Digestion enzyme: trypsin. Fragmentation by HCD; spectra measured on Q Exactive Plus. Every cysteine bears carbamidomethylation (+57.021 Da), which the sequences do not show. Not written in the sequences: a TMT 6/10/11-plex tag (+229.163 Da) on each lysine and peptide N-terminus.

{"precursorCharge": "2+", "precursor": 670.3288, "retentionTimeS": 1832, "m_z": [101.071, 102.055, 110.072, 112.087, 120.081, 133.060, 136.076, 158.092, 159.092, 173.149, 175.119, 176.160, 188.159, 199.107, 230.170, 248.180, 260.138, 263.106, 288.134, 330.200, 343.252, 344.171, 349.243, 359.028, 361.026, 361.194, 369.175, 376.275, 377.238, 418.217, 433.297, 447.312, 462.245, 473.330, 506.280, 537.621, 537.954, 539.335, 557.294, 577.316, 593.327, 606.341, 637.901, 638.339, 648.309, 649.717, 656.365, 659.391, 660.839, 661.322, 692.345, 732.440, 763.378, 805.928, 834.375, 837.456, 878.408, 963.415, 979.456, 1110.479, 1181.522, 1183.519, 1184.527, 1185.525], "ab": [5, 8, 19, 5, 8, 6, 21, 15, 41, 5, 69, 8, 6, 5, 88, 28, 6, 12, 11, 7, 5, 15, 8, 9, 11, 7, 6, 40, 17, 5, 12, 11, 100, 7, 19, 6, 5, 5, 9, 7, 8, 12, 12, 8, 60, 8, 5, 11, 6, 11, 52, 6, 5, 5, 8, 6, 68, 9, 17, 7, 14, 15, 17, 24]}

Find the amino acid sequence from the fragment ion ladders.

Precursor neutral mass is 1338.643 Da (m/z 670.3288, charge state 2+).

The y ions, taken from the C-terminus, build up from water plus a proton (19.018):
y1 175.119: +156.101 = R
y2 361.194: +186.075 = W
y3 462.245: +101.051 = T
y 648.309: +186.064 = maybe W, or A + D, or E + G; order not shown
y 834.375: +186.066 = maybe W, or A + D, or E + G; order not shown
y 963.415: +129.040 = E
Spacing between the final y ion and MH+: 376.24 = F with the terminal +229.16

From a start of one proton (1.007), the b ions read from the N-terminal end:
b1 377.238: +376.231 = F with the terminal +229.16
b2 506.280: +129.042 = E
b3 577.316: +71.036 = A
b4 692.345: +115.029 = D
b5 763.378: +71.033 = A
b6 878.408: +115.030 = D
b7 979.456: +101.048 = T
MH+ - H2O - last b ion: 342.18 = maybe R + W; order not shown

With a calculated mass of 1338.641 Da, FEADADTWR is the matched peptide.

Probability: 0.99
Peak assignments: 462.245 y(3)+, 230.170 tag ion, 175.119 y(1)+, 878.408 b(6)+, 648.309 y(5)+, 692.345 b(4)+, 159.092 imm W, 506.280 b(2)+, 377.238 b(1)+, 979.456 b(7)+, 158.092 y(1)-NH3+, 344.171 y(2)-NH3+, 661.322 p-H2O++, 288.134 internal TW, 963.415 y(8)+, 834.375 y(7)+, 102.055 imm E, 120.081 imm F, 349.243 a(1)+, 361.194 y(2)+, 577.316 b(3)+, 260.138 internal TW-CO, 763.378 b(5)+, 112.087 imm R-NH3